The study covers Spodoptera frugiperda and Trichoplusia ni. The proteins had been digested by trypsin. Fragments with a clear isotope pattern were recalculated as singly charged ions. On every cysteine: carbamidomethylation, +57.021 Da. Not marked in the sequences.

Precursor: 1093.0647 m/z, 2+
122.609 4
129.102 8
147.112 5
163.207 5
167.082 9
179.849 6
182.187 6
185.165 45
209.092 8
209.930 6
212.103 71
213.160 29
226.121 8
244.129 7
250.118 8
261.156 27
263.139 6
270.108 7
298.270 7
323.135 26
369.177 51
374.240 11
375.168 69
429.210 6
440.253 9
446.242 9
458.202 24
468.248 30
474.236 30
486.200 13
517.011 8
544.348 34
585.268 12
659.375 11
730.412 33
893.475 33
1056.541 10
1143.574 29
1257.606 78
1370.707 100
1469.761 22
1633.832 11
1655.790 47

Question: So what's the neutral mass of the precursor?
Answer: Subtract 1.00728 from the m/z and multiply the result by 2: 2184.115 Da.

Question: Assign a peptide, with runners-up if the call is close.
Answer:
* LVEPNYVLNSYYADGLLNK	0.99

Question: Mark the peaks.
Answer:
y1-H2O 129.102
y1 147.112
a2 185.165
int. PN 212.103
b2 213.160
y2-NH3 244.129
y2 261.156
int. YV 263.139
y3 374.240
int. PNY 375.168
int. PNYV 474.236
y5 544.348
y6 659.375
y7 730.412
y8 893.475
y9 1056.541
y10 1143.574
y11 1257.606
y12 1370.707
y13 1469.761

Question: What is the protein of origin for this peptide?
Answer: Uncharacterized protein LOC113494759 (LOC113494759, A0A7E5VL37, Trichoplusia ni), residues 17 to 35.

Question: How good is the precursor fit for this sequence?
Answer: The calculated m/z equals 1093.0624; accordingly, the error equals +2.1 ppm.

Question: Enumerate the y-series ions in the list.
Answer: y1, y2, y3, y5, y6, y7, y8, y9, y10, y11, y12 and y13.